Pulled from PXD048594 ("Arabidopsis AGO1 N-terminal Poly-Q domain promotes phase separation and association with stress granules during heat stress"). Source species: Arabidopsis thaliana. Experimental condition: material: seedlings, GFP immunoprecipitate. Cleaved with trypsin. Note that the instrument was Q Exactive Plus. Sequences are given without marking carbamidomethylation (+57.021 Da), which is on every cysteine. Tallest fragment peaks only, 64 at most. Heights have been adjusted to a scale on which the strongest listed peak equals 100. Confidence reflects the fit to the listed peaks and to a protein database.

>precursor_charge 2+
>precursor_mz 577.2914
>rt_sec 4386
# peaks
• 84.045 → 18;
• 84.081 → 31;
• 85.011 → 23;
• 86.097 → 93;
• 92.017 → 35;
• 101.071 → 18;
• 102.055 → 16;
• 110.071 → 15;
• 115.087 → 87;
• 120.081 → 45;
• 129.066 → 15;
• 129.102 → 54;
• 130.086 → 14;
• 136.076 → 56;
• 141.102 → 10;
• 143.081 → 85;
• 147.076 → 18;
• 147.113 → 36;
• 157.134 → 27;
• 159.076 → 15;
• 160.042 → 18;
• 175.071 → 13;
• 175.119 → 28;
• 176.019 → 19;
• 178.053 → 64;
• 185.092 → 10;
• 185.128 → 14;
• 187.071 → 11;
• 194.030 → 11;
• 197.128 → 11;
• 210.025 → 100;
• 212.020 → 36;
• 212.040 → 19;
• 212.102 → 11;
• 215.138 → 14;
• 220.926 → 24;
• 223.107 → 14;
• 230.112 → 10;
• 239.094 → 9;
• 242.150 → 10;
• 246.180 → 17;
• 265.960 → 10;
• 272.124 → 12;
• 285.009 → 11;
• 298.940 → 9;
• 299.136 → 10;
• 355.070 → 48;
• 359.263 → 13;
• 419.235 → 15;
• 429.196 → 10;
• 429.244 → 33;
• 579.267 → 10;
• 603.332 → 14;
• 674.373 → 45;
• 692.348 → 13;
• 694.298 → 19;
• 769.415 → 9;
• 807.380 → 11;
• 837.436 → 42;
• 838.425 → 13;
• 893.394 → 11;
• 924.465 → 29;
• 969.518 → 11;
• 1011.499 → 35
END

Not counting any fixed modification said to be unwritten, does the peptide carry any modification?
None to report.

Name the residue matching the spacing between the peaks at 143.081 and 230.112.
Observed difference: 87.031. Matching residue: serine (S). Residue mass: 87.032.

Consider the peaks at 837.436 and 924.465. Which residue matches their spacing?
The gap is 87.029, which matches serine (S), residue mass 87.032.

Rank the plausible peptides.
AASSYADELVK - confident

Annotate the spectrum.
86.097 L/I immonium, 115.087 a2+, 143.081 b2+, 136.076 Y immonium, 129.102 y1-H2O+, 674.373 y6+, 837.436 y7+, 147.113 y1+, 1011.499 y9+, 84.081 K-NH3 immonium, 924.465 y8+, 84.045 E-H2O immonium, 246.180 y2+, 102.055 E immonium, 603.332 y5+, 130.086 y1-NH3+, 359.263 y3+, 212.102 b3-H2O+, 429.196 internal ADEL, 230.112 b3+, 299.136 b4-H2O+